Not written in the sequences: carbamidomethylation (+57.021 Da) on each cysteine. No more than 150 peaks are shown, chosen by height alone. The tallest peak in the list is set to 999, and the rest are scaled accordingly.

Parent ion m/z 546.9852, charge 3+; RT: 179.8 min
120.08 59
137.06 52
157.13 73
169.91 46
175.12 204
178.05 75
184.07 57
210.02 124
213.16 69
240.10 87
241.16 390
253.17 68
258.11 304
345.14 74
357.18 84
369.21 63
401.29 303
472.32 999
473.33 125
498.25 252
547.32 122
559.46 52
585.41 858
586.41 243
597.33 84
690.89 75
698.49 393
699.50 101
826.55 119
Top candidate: [+27.9949]-IVQEVSEQLIALLR (0.85)
Modifications: formylation on the N-terminus
Formula: C73H127N19O23
Theoretical neutral mass: 1637.9352 Da
Precursor mass error: -0.9 ppm
Explained intensity: 87%
Backbone bonds with an ion: 10 of 13
Protein: Vitellogenin (NEMVEDRAFT_v1g205229, A7S177)
Protein positions: 859-872
Precursor neutral mass: 1637.934 Da
Assigned peaks:
* 175.12 = y(1)
* 213.16 = a(2)
* 240.10 = internal QE-H2O
* 241.16 = b(2)
* 258.11 = internal QE
* 345.14 = internal SEQ
* 357.18 = internal VQE
* 369.21 = b(3)
* 401.29 = y(3)
* 472.32 = y(4)
* 473.33 = y(4) iso1
* 498.25 = b(4)
* 585.41 = y(5)
* 586.41 = y(5) iso1
* 597.33 = b(5)
* 690.89 = y(12)-H2O++
* 698.49 = y(6)
* 699.50 = y(6) iso1
* 826.55 = y(7)

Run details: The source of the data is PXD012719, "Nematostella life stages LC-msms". organism=Nematostella vectensis. Digested with trypsin. Spectra were recorded on Q Exactive using HCD fragmentation.